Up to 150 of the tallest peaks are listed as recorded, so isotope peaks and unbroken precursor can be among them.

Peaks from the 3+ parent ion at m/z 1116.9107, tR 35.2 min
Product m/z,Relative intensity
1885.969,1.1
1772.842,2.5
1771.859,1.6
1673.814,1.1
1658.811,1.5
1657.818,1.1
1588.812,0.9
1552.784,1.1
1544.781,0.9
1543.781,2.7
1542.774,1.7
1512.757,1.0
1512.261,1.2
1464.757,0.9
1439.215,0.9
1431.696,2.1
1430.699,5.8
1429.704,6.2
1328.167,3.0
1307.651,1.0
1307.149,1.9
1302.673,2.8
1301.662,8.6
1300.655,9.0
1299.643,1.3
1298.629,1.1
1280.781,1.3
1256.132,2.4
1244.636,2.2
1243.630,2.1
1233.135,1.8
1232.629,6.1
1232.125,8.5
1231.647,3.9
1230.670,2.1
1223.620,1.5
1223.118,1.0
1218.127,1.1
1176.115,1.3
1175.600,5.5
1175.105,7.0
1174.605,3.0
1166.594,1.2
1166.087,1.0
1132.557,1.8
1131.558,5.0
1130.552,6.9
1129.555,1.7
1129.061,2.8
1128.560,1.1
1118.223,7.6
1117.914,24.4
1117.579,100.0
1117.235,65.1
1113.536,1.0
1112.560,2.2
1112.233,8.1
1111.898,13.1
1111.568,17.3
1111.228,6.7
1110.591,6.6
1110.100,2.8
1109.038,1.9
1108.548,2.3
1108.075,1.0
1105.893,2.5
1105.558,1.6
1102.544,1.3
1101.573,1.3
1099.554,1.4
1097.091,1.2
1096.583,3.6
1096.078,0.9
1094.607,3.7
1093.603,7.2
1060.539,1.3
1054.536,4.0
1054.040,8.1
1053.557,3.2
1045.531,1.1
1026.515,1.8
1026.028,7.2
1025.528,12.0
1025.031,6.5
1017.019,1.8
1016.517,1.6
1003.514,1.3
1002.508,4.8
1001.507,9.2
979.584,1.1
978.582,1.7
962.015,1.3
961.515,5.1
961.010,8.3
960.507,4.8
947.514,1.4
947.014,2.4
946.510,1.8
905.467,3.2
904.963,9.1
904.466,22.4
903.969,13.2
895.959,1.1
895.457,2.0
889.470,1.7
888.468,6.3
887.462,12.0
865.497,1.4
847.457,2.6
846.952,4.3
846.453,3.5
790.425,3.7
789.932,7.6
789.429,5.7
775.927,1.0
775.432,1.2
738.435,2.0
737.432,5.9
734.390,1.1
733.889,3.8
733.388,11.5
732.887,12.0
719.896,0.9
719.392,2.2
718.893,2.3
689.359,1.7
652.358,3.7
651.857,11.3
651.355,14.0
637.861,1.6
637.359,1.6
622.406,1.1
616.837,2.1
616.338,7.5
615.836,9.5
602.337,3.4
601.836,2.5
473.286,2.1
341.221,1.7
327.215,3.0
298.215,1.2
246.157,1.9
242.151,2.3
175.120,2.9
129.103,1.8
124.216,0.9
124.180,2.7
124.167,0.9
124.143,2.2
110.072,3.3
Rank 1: VARPVVDQLDHAYLNDIEGLENPTSENIAR
Est. probability: 0.99
Alternatives: n/a
Modifications: none | Calculated monoisotopic mass: 3347.6746 Da | Matched intensity: 56% | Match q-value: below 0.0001 | Observed mass: 3347.710 Da | Residues whose order the peaks leave open: V1-R3, P4-V6, P23-T24, N27-I28
Peaks accounted for: b16²⁺ 13C (904.466); prec-NH3³⁺ 13C (1111.568); b12²⁺ (651.355); b16²⁺ (903.969); prec-NH3³⁺ 13C2 (1111.898); b18²⁺ 13C (1025.528); y8 (887.462); b13²⁺ (732.887); b13²⁺ 13C (733.388); b12²⁺ 13C (651.857); b11²⁺ (615.836); y9 (1001.507); b16²⁺ 13C2 (904.963); y12 (1300.655); y12 13C (1301.662); b17²⁺ 13C (961.010); prec-NH3³⁺ 13C3 (1112.233); b14²⁺ 13C (789.932); b11²⁺ 13C (616.338); b10 (1093.603); b18²⁺ 13C2 (1026.028); b21²⁺ 13C (1175.105); y10 (1130.552); prec-NH3³⁺ (1111.228); b18²⁺ (1025.031); y8 13C (888.468); y13 (1429.704); b7 (737.432); y13 13C (1430.699); b14²⁺ (789.429); b21²⁺ 13C2 (1175.600); b17²⁺ 13C2 (961.515); y10 13C (1131.558); y9 13C (1002.508); b17²⁺ (960.507); b15²⁺ 13C (846.952); b13²⁺ 13C2 (733.889); b12²⁺ 13C2 (652.358); b10 13C (1094.607); b15²⁺ (846.453); y5 (602.337); immonium H (110.072); b19²⁺ (1053.557); b16²⁺ 13C3 (905.467); b21²⁺ (1174.605); b3 (327.215); y1 (175.120); b20²⁺ (1110.100); y12 13C2 (1302.673); b28-NH3²⁺ (1543.781); b15²⁺ 13C2 (847.457); QL internal (242.151); y11 13C (1244.636); y11 (1243.630); y13 13C2 (1431.696); b11²⁺ 13C2 (616.837); y4 (473.286); b11 (1230.670); b16-NH3²⁺ (895.457); b7 13C (738.435); y2 (246.157); b18-NH3²⁺ 13C (1017.019); y10 13C2 (1132.557); y6 (689.359); y14 (1542.774); y8 13C2 (889.470); b9 (978.582); y16 (1771.859); b18-NH3²⁺ (1016.517); b22-NH3²⁺ 13C (1223.620); y15 13C (1658.811); b8 (865.497); b17²⁺ 13C3 (962.015); b20-NH3²⁺ (1101.573); y9 13C2 (1003.514); b21-NH3²⁺ 13C (1166.594); b13²⁺ 13C3 (734.390); b16-NH3²⁺ 13C (895.959); b9 13C (979.584); y15 (1657.818); b6 (622.406); y20²⁺ (1128.560); b22-NH3²⁺ (1223.118); b21-NH3²⁺ (1166.087); y10-NH3 (1113.536); b13 (1464.757)

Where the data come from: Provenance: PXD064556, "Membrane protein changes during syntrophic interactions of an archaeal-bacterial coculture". The study covers Nitratidesulfovibrio vulgaris str. Hildenborough and Methanococcus maripaludis S2. Sample conditions: material: whole cells; medium: CCMA medium, anaerobic, 37 °C; time: stationary phase. Peptides were generated by digestion with trypsin. Mass spectrometer Orbitrap Exploris 480, fragmentation HCD.